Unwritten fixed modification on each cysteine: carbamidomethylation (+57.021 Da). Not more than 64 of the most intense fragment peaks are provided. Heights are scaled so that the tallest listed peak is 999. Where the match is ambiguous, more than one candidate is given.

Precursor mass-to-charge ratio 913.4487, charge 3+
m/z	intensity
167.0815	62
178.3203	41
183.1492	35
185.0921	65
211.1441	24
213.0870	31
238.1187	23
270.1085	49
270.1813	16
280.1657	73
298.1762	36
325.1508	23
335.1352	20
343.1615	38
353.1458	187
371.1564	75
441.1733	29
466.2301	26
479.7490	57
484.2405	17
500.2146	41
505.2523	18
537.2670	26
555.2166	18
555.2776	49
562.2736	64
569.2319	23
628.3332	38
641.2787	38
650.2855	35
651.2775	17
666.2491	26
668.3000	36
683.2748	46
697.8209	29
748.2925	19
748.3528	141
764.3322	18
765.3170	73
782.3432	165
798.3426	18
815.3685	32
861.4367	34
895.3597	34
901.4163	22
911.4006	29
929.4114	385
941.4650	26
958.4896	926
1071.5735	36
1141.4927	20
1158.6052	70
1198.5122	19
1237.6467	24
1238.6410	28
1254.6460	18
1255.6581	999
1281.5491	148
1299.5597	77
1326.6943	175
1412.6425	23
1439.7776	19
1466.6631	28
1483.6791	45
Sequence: NPNNDQVFPN(+0.98)GTLAPSIPIWGGSWR (0.95)
PTMs: deamidation on N10; Chemical formula: C124H180N34O37; Theoretical neutral mass: 2737.3249 Da; Error: -0.2 ppm; Matched intensity: 87%; Bonds covered: 16 of 24; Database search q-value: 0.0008; Protein: IgGFc-binding protein (FCGBP, Q9Y6R7); Precursor neutral mass: 2737.324 Da; Order taken from the database: N1-D5, P9-N10, G22-R25
Peak annotations:
167.0815 int. PS-H2O
183.1492 int. IP-CO
185.0921 int. PS
211.1441 int. IP
213.0870 int. PN(+0.98)
270.1085 int. PN(+0.98)G
280.1657 int. PSI-H2O
298.1762 int. PSI
343.1615 int. DQV
371.1564 int. PN(+0.98)GT
441.1733 int. PNND
479.7490 y8 2+
484.2405 int. PN(+0.98)GTL
505.2523 y4
555.2166 b5
555.2776 int. PN(+0.98)GTLA
562.2736 y5
569.2319 int. PNNDQ
628.3332 y11 2+
666.2491 b6-NH3
668.3000 int. PNNDQV
683.2748 b6
748.3528 y6
764.3322 b7-H2O
765.3170 b7-NH3
782.3432 b7
861.4367 y7
901.4163 a8
911.4006 b8-H2O
929.4114 b8
941.4650 y8-NH3
958.4896 y8
1071.5735 y9
1141.4927 b10
1158.6052 y10
1198.5122 b11
1237.6467 y11-H2O
1238.6410 y11-NH3
1255.6581 y11
1281.5491 b12-H2O
1299.5597 b12
1326.6943 y12
1412.6425 b13
1439.7776 y13
1466.6631 b14-NH3
1483.6791 b14

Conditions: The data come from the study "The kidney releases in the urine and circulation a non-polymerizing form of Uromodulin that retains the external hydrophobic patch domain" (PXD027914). Material from Homo sapiens was analysed. Sample conditions: method: Orbitrap Fusion Lumos, trypsin digest, EThcD. The digestion used trypsin. How were the ions fragmented? By HCD.